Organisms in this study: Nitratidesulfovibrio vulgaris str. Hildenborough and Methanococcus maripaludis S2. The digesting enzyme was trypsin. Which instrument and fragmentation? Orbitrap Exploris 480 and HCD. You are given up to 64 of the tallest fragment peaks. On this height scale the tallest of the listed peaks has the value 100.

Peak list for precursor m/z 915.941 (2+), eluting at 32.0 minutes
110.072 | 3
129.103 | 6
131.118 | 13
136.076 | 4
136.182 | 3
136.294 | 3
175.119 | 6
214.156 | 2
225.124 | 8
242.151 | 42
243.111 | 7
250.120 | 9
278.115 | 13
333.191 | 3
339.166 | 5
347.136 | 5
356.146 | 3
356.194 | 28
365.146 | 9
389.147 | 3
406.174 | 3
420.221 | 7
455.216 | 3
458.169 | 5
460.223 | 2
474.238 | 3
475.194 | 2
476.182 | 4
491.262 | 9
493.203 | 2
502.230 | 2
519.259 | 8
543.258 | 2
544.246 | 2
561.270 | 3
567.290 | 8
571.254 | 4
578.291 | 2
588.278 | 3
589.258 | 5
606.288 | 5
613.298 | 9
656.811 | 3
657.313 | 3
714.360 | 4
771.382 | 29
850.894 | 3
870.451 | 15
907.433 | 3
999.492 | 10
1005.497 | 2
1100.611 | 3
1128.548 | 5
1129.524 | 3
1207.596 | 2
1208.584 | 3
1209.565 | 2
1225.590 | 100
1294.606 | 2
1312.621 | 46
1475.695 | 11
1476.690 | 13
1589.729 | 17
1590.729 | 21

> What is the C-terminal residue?
Arginine, symbol R.

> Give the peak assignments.
Y immonium	136.08
y1	175.12
a2	214.16
b2-NH3	225.12
b2	242.15
internal QN	243.11
internal NY-CO	250.12
internal NY	278.12
y3	333.19
b3-NH3	339.17
internal NYS-H2O	347.14
internal PEE	356.15
b3	356.19
internal NYS	365.15
internal QNY	406.17
y4	420.22
internal PEEV	455.22
a4	491.26
internal QNYS	493.20
b4-NH3	502.23
b4	519.26
y5	567.29
a5	578.29
b5-H2O	588.28
b5-NH3	589.26
b5	606.29
y11++	613.30
y12++	656.81
y12++ isotope	657.31
y6	714.36
y7	771.38
y8	870.45
parent-NH3++	907.43
y9	999.49
y11	1225.59
y12-H2O	1294.61
y12	1312.62
y13	1475.70
y13 isotope	1476.69
y14	1589.73
y14 isotope	1590.73

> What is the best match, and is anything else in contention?
LQNYSPEEVGFFSSAR (99%)